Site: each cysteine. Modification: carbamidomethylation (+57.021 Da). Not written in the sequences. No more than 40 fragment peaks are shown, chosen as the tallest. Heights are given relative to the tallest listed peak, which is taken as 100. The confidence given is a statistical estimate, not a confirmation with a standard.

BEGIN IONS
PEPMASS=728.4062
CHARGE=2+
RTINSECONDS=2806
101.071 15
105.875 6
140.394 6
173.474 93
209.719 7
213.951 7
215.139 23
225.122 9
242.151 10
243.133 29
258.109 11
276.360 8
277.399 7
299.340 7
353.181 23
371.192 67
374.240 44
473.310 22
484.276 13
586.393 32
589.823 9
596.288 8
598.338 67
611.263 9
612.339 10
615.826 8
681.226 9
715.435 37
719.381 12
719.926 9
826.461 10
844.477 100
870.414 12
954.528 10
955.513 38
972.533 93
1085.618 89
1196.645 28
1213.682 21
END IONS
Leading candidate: LEQLQEELVNLK 99%
Chemical formula: C64H110N16O22; Precursor mass error: -0.1 ppm; Intensity explained: 80%; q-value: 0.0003; Protein: Nuclear pore complex associated protein (nup211, B6K7D7); Position in protein: 1298-1309; Observed mass: 1454.798 Da; Stretches of unproven order: L1-E2, N10-K12
Labelled peaks:
m/z 374.24: y3
m/z 473.31: y4
m/z 586.39: y5
m/z 715.44: y6
m/z 844.48: y7
m/z 972.53: y8
m/z 1085.62: y9
m/z 1213.68: y10
m/z 243.13: b2
m/z 371.19: b3
m/z 484.28: b4
m/z 612.34: b5
m/z 870.41: b7
m/z 826.46: y7-18
m/z 954.53: y8-18
m/z 955.51: y8-17
m/z 1196.65: y10-17
m/z 598.34: y10-18(2+)
m/z 225.12: b2-18
m/z 353.18: b3-18
m/z 215.14: a2
m/z 242.15: QL internal
m/z 258.11: EQ internal
m/z 101.07: immonium Q

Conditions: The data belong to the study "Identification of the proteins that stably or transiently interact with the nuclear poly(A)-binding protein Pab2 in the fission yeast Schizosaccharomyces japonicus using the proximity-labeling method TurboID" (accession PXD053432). Sampled organism(s): Schizosaccharomyces japonicus. Sample details: material: vegetative cells; genotype: Pab2-TurboID fusion; treatment: bait: Pab2-TurboID proximity labeling; extract: streptavidin enrichment of biotinylated proteins. The peptides result from digestion with trypsin. Instrument and fragmentation method: Orbitrap Fusion, HCD.